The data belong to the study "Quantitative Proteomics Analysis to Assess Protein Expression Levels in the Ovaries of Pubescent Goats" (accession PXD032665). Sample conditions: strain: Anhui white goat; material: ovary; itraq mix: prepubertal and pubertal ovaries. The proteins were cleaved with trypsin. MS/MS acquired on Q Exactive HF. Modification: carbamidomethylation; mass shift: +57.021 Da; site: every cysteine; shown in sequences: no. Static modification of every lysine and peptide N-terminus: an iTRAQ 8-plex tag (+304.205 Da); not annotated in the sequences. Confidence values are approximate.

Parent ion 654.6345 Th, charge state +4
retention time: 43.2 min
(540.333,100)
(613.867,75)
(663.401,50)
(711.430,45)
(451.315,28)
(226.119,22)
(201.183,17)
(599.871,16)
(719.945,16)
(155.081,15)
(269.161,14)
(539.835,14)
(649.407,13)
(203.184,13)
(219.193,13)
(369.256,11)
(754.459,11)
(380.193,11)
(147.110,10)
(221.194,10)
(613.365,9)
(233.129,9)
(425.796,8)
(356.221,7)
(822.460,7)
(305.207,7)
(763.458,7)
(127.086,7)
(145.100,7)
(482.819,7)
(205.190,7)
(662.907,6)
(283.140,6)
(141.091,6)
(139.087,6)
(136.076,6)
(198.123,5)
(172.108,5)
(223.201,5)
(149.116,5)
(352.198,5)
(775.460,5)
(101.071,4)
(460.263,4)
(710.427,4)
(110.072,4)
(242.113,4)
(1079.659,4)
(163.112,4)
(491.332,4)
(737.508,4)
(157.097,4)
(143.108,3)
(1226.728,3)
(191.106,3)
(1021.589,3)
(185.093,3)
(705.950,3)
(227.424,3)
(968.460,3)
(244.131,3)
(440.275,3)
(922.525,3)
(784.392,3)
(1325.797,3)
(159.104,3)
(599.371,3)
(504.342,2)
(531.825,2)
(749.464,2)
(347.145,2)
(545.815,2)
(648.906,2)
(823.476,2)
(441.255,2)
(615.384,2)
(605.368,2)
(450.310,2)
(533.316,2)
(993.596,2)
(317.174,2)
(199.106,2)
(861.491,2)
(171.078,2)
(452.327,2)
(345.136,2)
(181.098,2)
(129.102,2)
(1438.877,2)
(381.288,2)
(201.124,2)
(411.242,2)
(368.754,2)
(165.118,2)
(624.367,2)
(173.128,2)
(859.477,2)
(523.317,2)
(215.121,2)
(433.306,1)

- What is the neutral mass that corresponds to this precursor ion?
  2614.509 Da [(m/z − 1.00728) × 4].

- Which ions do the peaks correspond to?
  451.32 y1 +K, 711.43 y3 +PY, 356.22 y3^2, 545.82 y7^2, 737.51 b1 +K, 369.26 b1^2, 425.80 b2^2 +I, 482.82 b3^2 +N, 1079.66 b4 +D, 540.33 b4^2, 1226.73 b5 +F, 613.87 b5^2, 1325.80 b6 +V, 663.40 b6^2, 1438.88 b7 +L, 719.95 b7^2, 763.46 b8^2 +S, 433.31 y1-18, 822.46 y4-17, 460.26 y5-17^2, 531.83 b4-17^2, 754.46 b8-18^2, 127.09 internal PG-28, 155.08 internal PG, 198.12 internal PQ-28, 226.12 internal PQ, 242.11 internal SPG, 283.14 internal GPQ, 380.19 internal PGPQ, 101.07 immonium Q, 136.08 immonium Y

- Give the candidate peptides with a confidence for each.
  KINDFVLSPGPQPYK
Reliability: very strong, 99%

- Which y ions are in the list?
  y1, y3 and y7.

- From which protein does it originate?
  Eukaryotic translation initiation factor 2A (EIF2A, A0A452FUY7), residues 170 to 184; it is shared, with other genes numbering 3.

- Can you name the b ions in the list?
  b1, b2, b3, b4, b5, b6, b7 and b8.